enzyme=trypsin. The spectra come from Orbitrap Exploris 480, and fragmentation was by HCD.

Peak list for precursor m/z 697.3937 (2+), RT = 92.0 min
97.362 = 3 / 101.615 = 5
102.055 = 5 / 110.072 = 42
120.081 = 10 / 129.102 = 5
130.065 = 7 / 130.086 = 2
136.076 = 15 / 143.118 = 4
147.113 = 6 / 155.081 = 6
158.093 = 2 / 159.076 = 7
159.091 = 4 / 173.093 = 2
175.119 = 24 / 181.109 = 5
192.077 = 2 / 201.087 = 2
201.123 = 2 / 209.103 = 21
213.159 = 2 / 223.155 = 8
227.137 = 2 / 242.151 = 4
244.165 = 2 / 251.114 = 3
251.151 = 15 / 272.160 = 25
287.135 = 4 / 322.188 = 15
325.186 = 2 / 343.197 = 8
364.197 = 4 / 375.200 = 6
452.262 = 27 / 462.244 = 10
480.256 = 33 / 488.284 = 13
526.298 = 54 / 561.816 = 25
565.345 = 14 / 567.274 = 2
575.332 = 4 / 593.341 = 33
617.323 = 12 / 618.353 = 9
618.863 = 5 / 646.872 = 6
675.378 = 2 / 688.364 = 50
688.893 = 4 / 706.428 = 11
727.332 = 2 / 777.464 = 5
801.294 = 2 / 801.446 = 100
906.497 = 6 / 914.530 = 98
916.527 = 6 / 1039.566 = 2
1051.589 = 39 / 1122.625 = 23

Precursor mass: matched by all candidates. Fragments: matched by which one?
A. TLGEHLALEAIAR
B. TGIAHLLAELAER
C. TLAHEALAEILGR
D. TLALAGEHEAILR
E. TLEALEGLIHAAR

Option B.

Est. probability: 99%
Peak assignments:
102.055 imm E
110.072 imm H
158.093 y1-NH3
159.076 b2
173.093 int(AE-CO)
175.119 y1
181.109 int(AH-CO)
201.087 int(AE)
209.103 int(AH)
223.155 int(HL-CO)
242.151 int(GIA)
244.165 a3
251.151 int(HL)
272.160 b3
287.135 y2-NH3
322.188 int(IAH)
325.186 b4-H2O
343.197 b4
375.200 y3
452.262 a5
462.244 b5-H2O
480.256 b5
488.284 y4
526.298 y9 2+
561.816 y10 2+
565.345 a6
575.332 b6-H2O
593.341 b6
617.323 y5
618.353 y11 2+
646.872 y12 2+
688.364 y6
706.428 b7
777.464 b8
801.446 y7
906.497 b9
914.530 y8
1051.589 y9
1122.625 y10